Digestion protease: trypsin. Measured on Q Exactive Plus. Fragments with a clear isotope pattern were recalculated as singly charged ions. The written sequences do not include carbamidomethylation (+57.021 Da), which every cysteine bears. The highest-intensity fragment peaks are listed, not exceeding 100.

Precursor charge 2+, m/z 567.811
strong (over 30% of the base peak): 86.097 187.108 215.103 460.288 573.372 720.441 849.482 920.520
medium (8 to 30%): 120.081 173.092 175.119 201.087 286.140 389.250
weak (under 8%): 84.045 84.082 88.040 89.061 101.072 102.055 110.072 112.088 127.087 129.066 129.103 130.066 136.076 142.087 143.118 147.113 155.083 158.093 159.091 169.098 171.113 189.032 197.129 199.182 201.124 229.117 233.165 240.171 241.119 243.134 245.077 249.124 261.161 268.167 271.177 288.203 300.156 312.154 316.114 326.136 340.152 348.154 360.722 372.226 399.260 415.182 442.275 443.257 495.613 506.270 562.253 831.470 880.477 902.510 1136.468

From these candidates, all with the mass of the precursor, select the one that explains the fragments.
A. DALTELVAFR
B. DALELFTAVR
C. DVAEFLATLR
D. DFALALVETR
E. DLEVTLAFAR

DVAEFLATLR, choice C.

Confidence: 99%
Fragment matches: 84.045 [Imm-E-H2O], 86.097 [Imm-L/I], 88.040 [a1+], 102.055 [Imm-E], 112.088 [Imm-R-NH3], 120.081 [Imm-F], 143.118 [int VA-CO], 155.083 [int AT-H2O], 158.093 [y1-NH3+], 171.113 [int VA], 173.092 [int AT], 175.119 [y1+], 187.108 [a2+], 201.087 [int AE], 215.103 [b2+], 233.165 [int FL-CO], 261.161 [int FL], 271.177 [y2-NH3+], 286.140 [b3+], 288.203 [y2+], 300.156 [int VAE], 348.154 [int AEF], 360.722 [y6++], 372.226 [y3-NH3+], 389.250 [y3+], 399.260 [int LATL], 415.182 [b4+], 442.275 [y4-H2O+], 443.257 [y4-NH3+], 460.288 [y4+], 562.253 [b5+], 573.372 [y5+], 720.441 [y6+], 831.470 [y7-H2O+], 849.482 [y7+], 902.510 [y8-H2O+], 920.520 [y8+]